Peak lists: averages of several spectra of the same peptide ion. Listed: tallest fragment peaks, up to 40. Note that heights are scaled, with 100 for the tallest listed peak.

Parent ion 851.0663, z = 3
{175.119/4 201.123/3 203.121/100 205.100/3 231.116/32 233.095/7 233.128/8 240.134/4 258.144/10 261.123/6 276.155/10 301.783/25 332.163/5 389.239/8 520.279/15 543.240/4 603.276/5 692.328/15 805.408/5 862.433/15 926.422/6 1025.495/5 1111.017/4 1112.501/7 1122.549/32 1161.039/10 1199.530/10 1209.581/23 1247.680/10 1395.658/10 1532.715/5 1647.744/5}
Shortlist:
1. VMTGTDSVIDHWSPYGLGDMLEK (99%)
Modifications: none; Calculated mass: 2550.1771 Da; Matched intensity: 81%; From protein: Uncharacterized protein YahJ (yahJ, P77554); Taxon: Escherichia coli
Peak annotations:
  203.121 a2+
  231.116 b2+
  1122.549 y10+
  1209.581 y11+
  862.433 y8+
  692.328 y6+
  520.279 y4+
  276.155 y2+
  1395.658 y12+
  1161.039 y21++
  258.144 y2-H2O+
  389.239 y3+
  233.128 internal-PY-CO
  233.095 internal-MT
  261.123 internal-PY
  332.163 b3+
  1025.495 y9+
  603.276 internal-PYGLGD
  1532.715 y13+
  1647.744 y14+
  805.408 y7+
  205.100 internal-MT-CO

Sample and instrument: organism=Escherichia coli. Acquired with HCD fragmentation.